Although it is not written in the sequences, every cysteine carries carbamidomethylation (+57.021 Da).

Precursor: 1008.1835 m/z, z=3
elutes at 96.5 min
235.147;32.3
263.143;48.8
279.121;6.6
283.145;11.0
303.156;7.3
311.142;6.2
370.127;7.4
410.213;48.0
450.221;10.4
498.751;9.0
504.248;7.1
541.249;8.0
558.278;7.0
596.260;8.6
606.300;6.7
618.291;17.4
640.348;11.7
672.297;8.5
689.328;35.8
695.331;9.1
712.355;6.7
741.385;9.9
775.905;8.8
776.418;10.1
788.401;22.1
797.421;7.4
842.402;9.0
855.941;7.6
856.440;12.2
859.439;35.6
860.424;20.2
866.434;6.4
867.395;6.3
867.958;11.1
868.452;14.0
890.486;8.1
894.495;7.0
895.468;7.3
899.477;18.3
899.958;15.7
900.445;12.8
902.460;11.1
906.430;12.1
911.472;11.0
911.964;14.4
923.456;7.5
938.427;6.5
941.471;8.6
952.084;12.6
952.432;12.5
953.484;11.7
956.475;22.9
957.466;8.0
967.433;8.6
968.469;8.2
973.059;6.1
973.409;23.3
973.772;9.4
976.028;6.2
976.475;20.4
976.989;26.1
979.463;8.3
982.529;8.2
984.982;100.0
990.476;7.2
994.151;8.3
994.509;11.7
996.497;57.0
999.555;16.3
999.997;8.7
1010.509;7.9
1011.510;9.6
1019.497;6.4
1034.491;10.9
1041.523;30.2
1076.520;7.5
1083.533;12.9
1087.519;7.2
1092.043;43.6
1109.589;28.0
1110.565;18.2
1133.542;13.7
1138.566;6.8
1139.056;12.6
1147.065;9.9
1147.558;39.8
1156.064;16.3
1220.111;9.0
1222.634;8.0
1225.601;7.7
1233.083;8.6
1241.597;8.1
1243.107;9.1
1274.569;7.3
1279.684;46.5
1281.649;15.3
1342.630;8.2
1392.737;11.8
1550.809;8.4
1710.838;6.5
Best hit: VYFMK(carb)QTIGNSCGTIGLIHAVANNQDK
Chance of being right: 90%
Modifications: carbamylation on K5
Elemental formula: C130H208N38O41S2
Theoretical neutral mass: 3021.4801 Da
Error: +16.1 ppm
Measured neutral mass: 3021.529 Da
Interpreted peaks: {"a2": 235.147, "b2": 263.143, "internal YF-CO": 283.145, "internal YF": 311.142, "b3": 410.213, "internal FMK(carb)": 450.221, "y9++": 498.751, "y4": 504.248, "b4": 541.249, "y5": 618.291, "y12++": 640.348, "y6-NH3": 672.297, "y6": 689.328, "b5-NH3": 695.331, "b5": 712.355, "y15++": 775.905, "y7": 788.401, "y8-NH3": 842.402, "y16++": 855.941, "y16++ isotope": 856.440, "y8": 859.439, "b7-H2O": 923.456, "b7": 941.471, "y18++": 956.475, "b17++": 957.466, "y19-NH3++": 976.475, "y9-NH3": 979.463, "y19++": 984.982, "y9": 996.497, "y20++": 1041.523, "y21-NH3++": 1083.533, "y21++": 1092.043, "y10": 1109.589, "y22-H2O++": 1147.065, "y22-NH3++": 1147.558, "y22++": 1156.064, "y11": 1222.634, "b10": 1225.601, "y12": 1279.684, "y13": 1392.737, "y15": 1550.809, "y16": 1710.838}

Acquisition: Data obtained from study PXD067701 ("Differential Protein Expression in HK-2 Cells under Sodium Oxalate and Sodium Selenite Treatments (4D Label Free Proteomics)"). Taxonomy: Homo sapiens. Experimental condition: strain: HK-2; material: cells. Cleaved with trypsin. These are HCD spectra acquired on Q Exactive.